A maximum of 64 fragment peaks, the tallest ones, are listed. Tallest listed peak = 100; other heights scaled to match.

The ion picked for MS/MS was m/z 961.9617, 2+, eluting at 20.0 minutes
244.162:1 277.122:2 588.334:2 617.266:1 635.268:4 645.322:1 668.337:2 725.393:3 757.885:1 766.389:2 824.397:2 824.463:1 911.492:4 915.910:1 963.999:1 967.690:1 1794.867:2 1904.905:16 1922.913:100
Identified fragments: 244.162 is y2 +PK | 588.334 is y5 +TDK | 725.393 is y6 +H | 824.463 is y7 +V | 911.492 is y8 +S | 766.389 is y14++ | 277.122 is b2 +EF | 635.268 is b6 | 757.885 is y14-NH3++ | 1922.913 is parent
Suggested sequence: EFDSGVETFSVHTDKPK
Conf.: 90%
Molecular formula: C85H127N21O30 | Calculated monoisotopic mass: 1921.9058 Da | Intensity explained: 82% | Bond coverage: 8 of 16 | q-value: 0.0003 | Protein: Tight junction protein 1 (Tjp1, P39447) | Measured neutral mass: 1921.909 Da | Cleavage: one end was not made by the enzyme | Order not shown by the fragments: E1-F2, S4-V6, E7-F9, T13-K15, P16-K17

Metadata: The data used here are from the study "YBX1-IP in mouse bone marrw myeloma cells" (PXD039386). The sample material stems from Mus musculus. Sample details: material: bone marrow myeloma cells; treatment: immunoprecipitation with anti-YBX1 antibody; extract: YBX1 immunoprecipitate, in-gel trypsin digest. Cleaved with trypsin. Measured on Q Exactive HF (CID).